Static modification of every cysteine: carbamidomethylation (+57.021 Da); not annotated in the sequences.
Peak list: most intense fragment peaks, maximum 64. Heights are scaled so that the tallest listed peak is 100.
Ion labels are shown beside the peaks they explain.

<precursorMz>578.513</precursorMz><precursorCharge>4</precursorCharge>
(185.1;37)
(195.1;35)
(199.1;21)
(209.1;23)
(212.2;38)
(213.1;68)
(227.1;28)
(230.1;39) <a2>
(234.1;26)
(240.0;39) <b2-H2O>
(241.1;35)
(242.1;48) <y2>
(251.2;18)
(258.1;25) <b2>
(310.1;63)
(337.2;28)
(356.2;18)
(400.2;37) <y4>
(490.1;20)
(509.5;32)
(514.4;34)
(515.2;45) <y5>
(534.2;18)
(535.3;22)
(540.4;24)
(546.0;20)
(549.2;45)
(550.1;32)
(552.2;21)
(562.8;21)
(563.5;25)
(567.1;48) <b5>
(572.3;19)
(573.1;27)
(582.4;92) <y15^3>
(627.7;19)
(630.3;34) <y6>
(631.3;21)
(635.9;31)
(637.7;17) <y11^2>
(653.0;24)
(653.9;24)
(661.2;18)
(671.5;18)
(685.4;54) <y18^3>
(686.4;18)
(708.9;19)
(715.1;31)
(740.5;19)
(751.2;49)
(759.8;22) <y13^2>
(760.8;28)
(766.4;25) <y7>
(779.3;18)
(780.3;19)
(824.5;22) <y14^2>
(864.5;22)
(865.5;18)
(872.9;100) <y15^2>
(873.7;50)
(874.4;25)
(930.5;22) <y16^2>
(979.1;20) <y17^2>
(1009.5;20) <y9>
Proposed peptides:
  QEPPDPEEDK(+8)EENK(+8)DDSASK(+8): near certain
PTMs: a heavy SILAC label on K10, a heavy SILAC label on K14 and a heavy SILAC label on K20; Elemental formula: C74[13C]18H143N19[15N]6O43; Matched intensity: 36%; Bond coverage: 13 of 19; From protein: Methyl-CpG-binding domain protein 1 (MBD1, Q9UIS9); Location: 539-558; Neutral mass: 2310.023 Da

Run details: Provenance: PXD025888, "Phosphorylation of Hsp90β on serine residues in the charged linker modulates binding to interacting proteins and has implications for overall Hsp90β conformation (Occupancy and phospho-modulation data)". Source organism: Homo sapiens. Data were collected on Orbitrap Fusion. Fragments were measured at unit resolution, so match them within 0.5 m/z.